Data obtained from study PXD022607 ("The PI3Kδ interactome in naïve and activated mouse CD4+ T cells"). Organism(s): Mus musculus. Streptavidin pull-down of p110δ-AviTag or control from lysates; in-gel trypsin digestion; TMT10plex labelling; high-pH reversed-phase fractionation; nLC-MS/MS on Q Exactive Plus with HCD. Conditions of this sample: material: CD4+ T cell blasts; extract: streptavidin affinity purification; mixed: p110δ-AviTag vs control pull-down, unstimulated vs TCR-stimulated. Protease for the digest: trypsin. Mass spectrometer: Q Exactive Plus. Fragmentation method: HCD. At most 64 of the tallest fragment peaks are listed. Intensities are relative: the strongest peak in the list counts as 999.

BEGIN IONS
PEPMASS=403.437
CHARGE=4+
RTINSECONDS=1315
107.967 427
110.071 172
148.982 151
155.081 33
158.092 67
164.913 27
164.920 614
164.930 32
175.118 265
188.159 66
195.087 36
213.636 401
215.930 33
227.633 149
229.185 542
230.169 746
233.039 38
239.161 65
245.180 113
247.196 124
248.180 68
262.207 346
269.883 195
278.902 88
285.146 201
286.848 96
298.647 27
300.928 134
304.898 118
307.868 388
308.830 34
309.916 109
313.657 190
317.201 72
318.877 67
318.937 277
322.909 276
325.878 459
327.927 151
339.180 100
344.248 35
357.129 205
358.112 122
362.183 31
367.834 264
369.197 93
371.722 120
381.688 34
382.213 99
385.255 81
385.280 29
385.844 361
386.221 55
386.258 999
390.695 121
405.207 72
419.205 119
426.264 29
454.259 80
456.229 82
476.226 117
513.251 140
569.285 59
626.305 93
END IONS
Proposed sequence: [TMT6plex]-SHDGPGGNM[Oxidation]GSGHR
Match confidence: 99%
Other candidates: none
Calculated monoisotopic mass: 1609.7218 Da
Backbone bonds with an ion: 12 of 13
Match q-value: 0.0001
Protein match: Serine/threonine-protein phosphatase 1 regulatory subunit 10 (Ppp1r10, Q80W00)
Stretches of unproven order: G12-H13
Fragment annotation:
110.071,imm H
158.092,y1-17
175.118,y1
227.633,b2^2
230.169,tag ion
285.146,b3^2
313.657,b4^2
317.201,b1
362.183,b5^2
369.197,y3
381.688,b6-18^2
390.695,b6^2
419.205,b7^2
426.264,a2
454.259,b2
456.229,y4
476.226,b8^2
513.251,y5
569.285,b3
626.305,b4